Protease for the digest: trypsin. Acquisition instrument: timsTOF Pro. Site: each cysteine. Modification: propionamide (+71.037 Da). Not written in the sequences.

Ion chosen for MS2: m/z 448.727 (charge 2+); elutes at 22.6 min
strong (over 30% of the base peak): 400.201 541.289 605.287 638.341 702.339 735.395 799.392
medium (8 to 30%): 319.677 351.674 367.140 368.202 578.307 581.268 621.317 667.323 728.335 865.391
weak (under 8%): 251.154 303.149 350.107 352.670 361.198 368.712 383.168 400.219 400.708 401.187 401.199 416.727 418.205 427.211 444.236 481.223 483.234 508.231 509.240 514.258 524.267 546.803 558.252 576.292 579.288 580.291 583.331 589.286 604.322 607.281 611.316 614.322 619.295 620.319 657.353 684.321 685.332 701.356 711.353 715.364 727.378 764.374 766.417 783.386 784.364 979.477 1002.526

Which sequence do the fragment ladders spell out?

The precursor at m/z 448.727, charge 2+, has a neutral mass of 895.439 Da.

y series | from C-terminus | start H2O + H+ (19.018):
y2 361.198: +342.180 = a gap (could be R + W, in either order)
y3 508.231: +147.033 = M(+15.99)
y4 605.287: +97.056 = P
y5 702.339: +97.052 = P
y6 799.392: +97.053 = P
Remainder from the last y ion to MH+: 97.05 = P

These singly charged ions give only part of the sequence: PPPPM(ox)<342.180>.

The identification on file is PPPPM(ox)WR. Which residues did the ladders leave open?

WR accounts for the 342.180 gap (calc. 342.180).
Whole peptide: calculated 895.437 Da, measured 895.439.

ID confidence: 98%
Fragment matches:
361.198: y2
508.231: y3
605.287: y4
303.149: y4++
702.339: y5
351.674: y5++
799.392: y6
400.201: y6++
444.236: y3-CH4SO
541.289: y4-CH4SO
638.341: y5-CH4SO
319.677: y5-CH4SO++
735.395: y6-CH4SO
368.202: y6-CH4SO++
416.727: precursor-CH4SO++